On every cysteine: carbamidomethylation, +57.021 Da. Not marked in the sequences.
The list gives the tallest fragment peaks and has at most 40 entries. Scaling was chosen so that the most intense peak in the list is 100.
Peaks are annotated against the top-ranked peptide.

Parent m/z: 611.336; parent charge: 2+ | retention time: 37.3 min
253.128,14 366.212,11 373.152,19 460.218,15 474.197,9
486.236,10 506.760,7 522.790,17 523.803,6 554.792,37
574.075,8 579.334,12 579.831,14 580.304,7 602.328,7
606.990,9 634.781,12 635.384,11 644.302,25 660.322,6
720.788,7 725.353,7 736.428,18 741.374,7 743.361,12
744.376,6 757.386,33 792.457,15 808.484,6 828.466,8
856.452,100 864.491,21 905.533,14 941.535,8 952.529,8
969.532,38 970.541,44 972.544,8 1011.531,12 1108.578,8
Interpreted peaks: y2 at 253.13 | y3 at 366.21 | PM[Oxidation]GA internal at 373.15 | PM[Oxidation]GAT internal at 474.20 | b5 at 486.24 | y11-CH4SO++ at 522.79 | y11++ at 554.79 | parent-CH4SO++ at 579.33 | parent-CH4SO++ 13C at 579.83 | b7-CH4SO at 580.30 | parent-H2O++ at 602.33 | y6 at 635.38 | b7 at 644.30 | y7 at 736.43 | b8 at 757.39 | b9-CH4SO at 792.46 | a9 at 828.47 | b9 at 856.45 | y9 at 864.49 | b10 at 969.53 | b10 13C at 970.54 | y10 at 1011.53 | y11 at 1108.58
Call: IPM[Oxidation]GATGIVIPH, probability 0.99
Elemental formula: C55H92N14O15S
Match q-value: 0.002
Organism: Mycobacterium phage
Precursor neutral mass: 1220.657 Da
Cleavage: one end was not made by the enzyme
Residues the ladder does not order: G4-A5, P11-H12

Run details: The sample was obtained from Mycobacterium phage Bxb1. Recorded for this sample: material: purified phage particles; extract: SDS lysate, S-trap tryptic digest. Digestion of the proteins employed trypsin. MS/MS acquired on timsTOF Pro 2.